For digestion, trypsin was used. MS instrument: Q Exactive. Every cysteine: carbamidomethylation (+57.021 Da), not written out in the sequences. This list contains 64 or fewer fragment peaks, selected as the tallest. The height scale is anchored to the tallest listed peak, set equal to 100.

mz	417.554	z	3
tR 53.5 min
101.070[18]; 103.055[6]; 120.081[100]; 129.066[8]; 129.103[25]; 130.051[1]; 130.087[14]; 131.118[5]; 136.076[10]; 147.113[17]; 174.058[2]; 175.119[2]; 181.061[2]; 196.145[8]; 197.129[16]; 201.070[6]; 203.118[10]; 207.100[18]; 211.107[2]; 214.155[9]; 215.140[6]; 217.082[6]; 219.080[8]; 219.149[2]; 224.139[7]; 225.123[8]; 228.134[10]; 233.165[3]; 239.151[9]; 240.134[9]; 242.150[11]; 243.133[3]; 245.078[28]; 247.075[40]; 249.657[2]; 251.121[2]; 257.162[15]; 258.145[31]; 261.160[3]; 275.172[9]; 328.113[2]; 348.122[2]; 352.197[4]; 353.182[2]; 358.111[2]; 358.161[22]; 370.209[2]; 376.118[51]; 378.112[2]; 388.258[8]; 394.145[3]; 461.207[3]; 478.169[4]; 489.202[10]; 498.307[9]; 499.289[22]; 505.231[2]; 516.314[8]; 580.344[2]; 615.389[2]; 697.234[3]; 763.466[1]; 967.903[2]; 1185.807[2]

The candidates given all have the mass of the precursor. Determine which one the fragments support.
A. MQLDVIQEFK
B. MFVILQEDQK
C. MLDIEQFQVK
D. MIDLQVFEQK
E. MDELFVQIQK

E. The b and y ions that match come to 1 for A, 2 for B, 2 for C, 2 for D and 8 for E.

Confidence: high, 99%
Fragment assignments: 147.11 is y1; 275.17 is y2; 388.26 is y3; 516.31 is y4; 615.39 is y5; 247.08 is b2; 376.12 is b3; 489.20 is b4; 129.10 is y1-H2O; 130.09 is y1-NH3; 257.16 is y2-H2O; 258.15 is y2-NH3; 498.31 is y4-H2O; 499.29 is y4-NH3; 358.11 is b3-H2O; 219.08 is a2; 348.12 is a3; 461.21 is a4; 214.16 is internal QI-CO; 215.14 is internal EL-CO; 217.08 is internal DE-CO; 225.12 is internal EL-H2O; 228.13 is internal VQ; 233.17 is internal LF-CO; 242.15 is internal QI; 243.13 is internal EL; 245.08 is internal DE; 261.16 is internal LF; 358.16 is internal DEL; 370.21 is internal QIQ; 505.23 is internal DELF; 101.07 is imm. Q; 120.08 is imm. F